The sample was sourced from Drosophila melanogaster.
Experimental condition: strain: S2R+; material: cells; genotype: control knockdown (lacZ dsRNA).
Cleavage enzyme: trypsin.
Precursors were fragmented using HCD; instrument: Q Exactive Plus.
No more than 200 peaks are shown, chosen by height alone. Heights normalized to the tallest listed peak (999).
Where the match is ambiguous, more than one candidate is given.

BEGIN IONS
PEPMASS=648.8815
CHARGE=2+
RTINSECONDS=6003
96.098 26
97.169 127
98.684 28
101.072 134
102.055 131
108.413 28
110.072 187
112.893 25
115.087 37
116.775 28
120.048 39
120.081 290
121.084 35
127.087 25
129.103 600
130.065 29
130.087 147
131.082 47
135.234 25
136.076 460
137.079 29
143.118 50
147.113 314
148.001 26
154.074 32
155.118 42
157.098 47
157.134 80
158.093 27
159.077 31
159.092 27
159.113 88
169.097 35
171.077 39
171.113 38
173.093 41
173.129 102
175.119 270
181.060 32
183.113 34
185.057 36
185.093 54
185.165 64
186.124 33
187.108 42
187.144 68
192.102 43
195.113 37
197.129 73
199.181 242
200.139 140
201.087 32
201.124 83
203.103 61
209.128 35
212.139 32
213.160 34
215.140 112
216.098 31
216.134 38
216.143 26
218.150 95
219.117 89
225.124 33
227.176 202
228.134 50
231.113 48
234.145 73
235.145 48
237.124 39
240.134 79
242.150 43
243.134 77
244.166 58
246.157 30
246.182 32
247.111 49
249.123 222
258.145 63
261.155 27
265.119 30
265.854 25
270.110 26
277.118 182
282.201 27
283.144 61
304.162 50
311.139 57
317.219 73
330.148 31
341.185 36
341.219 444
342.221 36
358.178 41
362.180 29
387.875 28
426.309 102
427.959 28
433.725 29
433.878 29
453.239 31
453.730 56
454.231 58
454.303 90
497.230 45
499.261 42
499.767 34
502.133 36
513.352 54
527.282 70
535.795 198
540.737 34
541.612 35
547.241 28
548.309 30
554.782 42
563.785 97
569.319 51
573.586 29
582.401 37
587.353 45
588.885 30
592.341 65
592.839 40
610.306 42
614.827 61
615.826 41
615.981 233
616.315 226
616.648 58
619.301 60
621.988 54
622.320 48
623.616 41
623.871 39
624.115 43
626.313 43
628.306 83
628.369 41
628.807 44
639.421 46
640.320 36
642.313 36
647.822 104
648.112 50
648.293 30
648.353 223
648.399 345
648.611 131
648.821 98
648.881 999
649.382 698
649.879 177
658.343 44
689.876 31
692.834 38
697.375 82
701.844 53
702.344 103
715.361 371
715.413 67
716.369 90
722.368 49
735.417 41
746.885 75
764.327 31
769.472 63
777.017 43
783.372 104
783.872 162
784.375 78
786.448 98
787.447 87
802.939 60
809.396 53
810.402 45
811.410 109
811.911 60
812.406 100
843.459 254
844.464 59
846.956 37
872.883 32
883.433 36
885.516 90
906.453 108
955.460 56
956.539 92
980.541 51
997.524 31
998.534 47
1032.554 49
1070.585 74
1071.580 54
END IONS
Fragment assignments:
147.11 y1 +K
218.15 y2 +A
317.22 y3 +V
658.34 y6 +PED
715.36 y7 +G
843.46 y8 +K
956.54 y9 +I
1070.59 y10 +N
535.80 y10²⁺
592.34 y11²⁺ +L
227.18 b2 +LL
341.22 b3 +N
454.30 b4 +I
582.40 b5 +K
639.42 b6 +G
980.54 b9 +PED
129.10 y1-H2O
130.09 y1-NH3
200.14 y2-H2O
201.12 y2-NH3
527.28 y10-NH3²⁺
199.18 a2
426.31 a4
648.88 p²⁺
102.06 immonium E
342.22 b3 M+1
592.84 y11²⁺ M+1
649.38 p²⁺ M+1
649.88 p²⁺ M+2
716.37 y7 M+1
844.46 y8 M+1
1071.58 y10 M+1
Leading candidate: LLNIKGPEDVAK [99%]
Modifications: none | Calculated mass: 1295.7449 Da | Precursor mass error: +2.7 ppm | Bonds covered: 9 of 11 | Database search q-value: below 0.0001 | From protein: Isoleucine--tRNA ligase, cytoplasmic (IleRS, Q8MSW0)
Probably co-isolated: EFVYFEEGKDQGTHVR, 3+, precursor 647.64. Ions: y1 175.12, b2 277.12, y5 569.32, y6 697.38, y7 812.41, y9 997.52